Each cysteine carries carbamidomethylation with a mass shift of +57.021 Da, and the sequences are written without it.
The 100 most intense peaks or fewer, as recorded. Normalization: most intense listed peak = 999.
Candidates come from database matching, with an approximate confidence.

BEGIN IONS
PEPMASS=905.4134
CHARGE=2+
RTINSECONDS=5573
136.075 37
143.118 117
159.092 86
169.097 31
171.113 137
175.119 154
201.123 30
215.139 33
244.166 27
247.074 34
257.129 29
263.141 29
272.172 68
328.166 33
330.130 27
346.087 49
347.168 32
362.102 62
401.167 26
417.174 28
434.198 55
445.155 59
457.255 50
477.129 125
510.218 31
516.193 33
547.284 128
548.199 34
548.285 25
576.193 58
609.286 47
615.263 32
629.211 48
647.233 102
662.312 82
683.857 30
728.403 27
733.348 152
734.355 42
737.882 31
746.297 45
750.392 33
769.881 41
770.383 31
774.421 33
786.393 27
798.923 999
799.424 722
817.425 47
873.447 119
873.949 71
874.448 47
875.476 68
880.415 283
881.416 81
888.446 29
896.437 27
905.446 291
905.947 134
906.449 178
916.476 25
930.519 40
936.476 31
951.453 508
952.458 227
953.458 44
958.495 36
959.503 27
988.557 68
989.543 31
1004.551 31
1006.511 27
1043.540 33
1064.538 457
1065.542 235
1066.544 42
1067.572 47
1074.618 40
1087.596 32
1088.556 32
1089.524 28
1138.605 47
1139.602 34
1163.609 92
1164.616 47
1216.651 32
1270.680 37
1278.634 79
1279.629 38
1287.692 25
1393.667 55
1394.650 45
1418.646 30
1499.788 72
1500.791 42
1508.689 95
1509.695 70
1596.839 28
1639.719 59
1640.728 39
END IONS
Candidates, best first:
1) AVMDDDVIAFADLSGDR | 90%
Formula: C76H120N20O29S
Mass error: -7.1 ppm
Intensity explained: 46%
Bonds covered: 14 of 16
Order taken from the database: A1-V2, G15-D16
Marked peaks:
ion	m/z
a2	143.118
b2	171.113
y1	175.119
int LS	201.123
int MD	247.074
int DDV	330.130
int DDD	346.087
y3	347.168
int MDD	362.102
y4	434.198
int DDDV	445.155
int MDDD	477.129
y5	547.284
y5 iso1	548.285
b6	647.233
y6	662.312
y7	733.348
y7 iso1	734.355
b7	746.297
y8	880.415
y8 iso1	881.416
y9	951.453
y9 iso1	952.458
y9 iso2	953.458
y10	1064.538
y10 iso1	1065.542
y10 iso2	1066.544
y11	1163.609
y11 iso1	1164.616
y12	1278.634
y12 iso1	1279.629
y13	1393.667
y14	1508.689
y14 iso1	1509.695
y15	1639.719
y15 iso1	1640.728

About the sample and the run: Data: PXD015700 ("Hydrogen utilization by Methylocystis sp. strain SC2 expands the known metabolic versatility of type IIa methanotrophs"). The sample originates from Methylocystis hydrogenophila. Sample conditions: strain: SC2; material: cells. The sample was digested using trypsin. Instrument | Q Exactive.